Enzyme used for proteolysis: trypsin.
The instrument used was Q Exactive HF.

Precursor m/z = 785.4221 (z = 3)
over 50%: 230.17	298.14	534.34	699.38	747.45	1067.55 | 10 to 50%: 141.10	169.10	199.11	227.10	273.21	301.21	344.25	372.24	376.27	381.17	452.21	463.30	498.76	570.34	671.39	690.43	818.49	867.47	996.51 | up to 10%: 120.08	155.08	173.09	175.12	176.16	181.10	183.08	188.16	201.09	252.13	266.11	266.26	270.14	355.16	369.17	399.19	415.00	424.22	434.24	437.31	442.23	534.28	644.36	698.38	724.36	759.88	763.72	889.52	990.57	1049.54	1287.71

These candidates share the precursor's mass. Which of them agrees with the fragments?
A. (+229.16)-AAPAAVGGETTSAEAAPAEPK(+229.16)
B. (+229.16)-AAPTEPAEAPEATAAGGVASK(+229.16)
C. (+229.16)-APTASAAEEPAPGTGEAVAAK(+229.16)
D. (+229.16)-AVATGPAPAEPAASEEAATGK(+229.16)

B
Matching b and y ions: 3 for A, 17 for B, 3 for C and 3 for D.

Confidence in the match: 99%
Peak annotations:
mz,ion
141.10,AP-CO internal
155.08,AT-H2O internal
169.10,AP internal
173.09,AT internal
181.10,PT-H2O internal
183.08,AE-H2O internal
199.11,PT internal
201.09,AE internal
227.10,EP internal
230.17,intact tag
252.13,APT-H2O internal
270.14,APT internal
273.21,a_1+
298.14,EPA internal
301.21,b_1+
344.25,a_2+
369.17,PAEA internal
372.24,b_2+
376.27,y_1+
399.19,APTE internal
463.30,y_2+
534.34,y_3+
570.34,b_4+
644.36,y_12++
671.39,a_5+
690.43,y_5+
699.38,b_5+
747.45,y_6+
818.49,y_7+
867.47,b_7+
889.52,y_8+
990.57,y_9+
996.51,b_8+
1049.54,b_9-H2O+
1067.55,b_9+
1287.71,y_12+